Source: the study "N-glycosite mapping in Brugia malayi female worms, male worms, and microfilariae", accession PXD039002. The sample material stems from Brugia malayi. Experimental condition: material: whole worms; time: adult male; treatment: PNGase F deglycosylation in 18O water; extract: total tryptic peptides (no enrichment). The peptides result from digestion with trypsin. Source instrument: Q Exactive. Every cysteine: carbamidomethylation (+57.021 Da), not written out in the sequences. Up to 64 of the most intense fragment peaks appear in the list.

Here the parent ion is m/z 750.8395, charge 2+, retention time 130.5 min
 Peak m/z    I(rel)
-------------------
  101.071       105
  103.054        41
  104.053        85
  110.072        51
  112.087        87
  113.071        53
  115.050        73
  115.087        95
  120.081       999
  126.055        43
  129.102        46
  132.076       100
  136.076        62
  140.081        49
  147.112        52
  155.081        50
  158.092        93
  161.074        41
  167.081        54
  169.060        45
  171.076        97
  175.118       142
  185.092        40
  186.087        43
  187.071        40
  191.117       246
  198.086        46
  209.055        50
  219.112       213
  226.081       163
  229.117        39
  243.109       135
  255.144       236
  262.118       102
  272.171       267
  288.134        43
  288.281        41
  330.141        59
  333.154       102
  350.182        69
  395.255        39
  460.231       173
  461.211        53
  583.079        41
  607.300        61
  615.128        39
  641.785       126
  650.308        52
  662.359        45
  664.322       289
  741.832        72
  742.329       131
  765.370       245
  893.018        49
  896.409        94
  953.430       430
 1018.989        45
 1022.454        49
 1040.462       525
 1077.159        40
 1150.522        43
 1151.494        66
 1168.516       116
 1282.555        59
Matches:
1. FANQSGMTGFGMPR (99%)
Modified residues: none | Formula: C64H97N19O19S2 | Monoisotopic mass: 1499.6650 Da | Mass error: -0.3 ppm | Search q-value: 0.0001 | Protein's organism: Brugia malayi | Precursor neutral mass: 1499.664 Da
Fragment matches:
* 101.07 = imm(Q)
* 104.05 = imm(M)
* 112.09 = imm(R-NH3)
* 120.08 = imm(F)
* 158.09 = y1-NH3
* 175.12 = y1
* 186.09 = AN internal
* 191.12 = a2
* 219.11 = b2
* 243.11 = NQ internal
* 255.14 = y2-NH3
* 262.12 = GFG internal
* 272.17 = y2
* 330.14 = NQS internal
* 333.15 = b3
* 460.23 = y4
* 461.21 = b4
* 607.30 = y5
* 641.79 = y12 2+
* 664.32 = y6
* 741.83 = prec-H2O 2+
* 742.33 = prec-NH3 2+
* 765.37 = y7
* 896.41 = y8
* 953.43 = y9
* 1022.45 = y10-H2O
* 1040.46 = y10
* 1151.49 = y11-NH3
* 1168.52 = y11
* 1282.56 = y12